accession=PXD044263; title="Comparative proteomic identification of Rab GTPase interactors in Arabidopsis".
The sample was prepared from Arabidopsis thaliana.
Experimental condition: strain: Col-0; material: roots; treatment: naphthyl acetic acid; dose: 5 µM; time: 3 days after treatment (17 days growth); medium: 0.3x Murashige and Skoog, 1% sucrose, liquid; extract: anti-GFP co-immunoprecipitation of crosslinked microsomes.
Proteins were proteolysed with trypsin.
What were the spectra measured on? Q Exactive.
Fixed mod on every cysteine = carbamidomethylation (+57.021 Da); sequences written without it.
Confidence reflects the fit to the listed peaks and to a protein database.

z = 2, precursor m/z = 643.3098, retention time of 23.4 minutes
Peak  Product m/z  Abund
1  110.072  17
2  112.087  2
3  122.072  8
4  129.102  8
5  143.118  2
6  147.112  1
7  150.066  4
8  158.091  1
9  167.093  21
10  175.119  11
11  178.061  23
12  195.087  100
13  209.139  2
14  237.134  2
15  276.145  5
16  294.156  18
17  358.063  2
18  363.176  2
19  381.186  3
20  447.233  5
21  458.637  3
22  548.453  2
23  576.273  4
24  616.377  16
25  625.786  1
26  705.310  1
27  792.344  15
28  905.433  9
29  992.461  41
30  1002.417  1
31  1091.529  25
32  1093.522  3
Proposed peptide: GHVSLSEEQGSR (99%)
Modified residues: none
Precursor error: -0.6 ppm
Explained intensity: 79%
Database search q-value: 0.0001
Residues whose order the peaks leave open: G1-H2, Q9-S11
Fragment ions: 195.087 is b2, 992.461 is y9, 1091.529 is y10, 167.093 is a2, 294.156 is b3, 110.072 is imm(H), 792.344 is y7, 175.119 is y1, 905.433 is y8, 447.233 is y4, 276.145 is b3-H2O, 576.273 is y5, 381.186 is b4, 209.139 is internal HV-CO, 112.087 is imm(R-NH3), 237.134 is internal HV, 363.176 is b4-H2O, 705.310 is y6, 158.091 is y1-NH3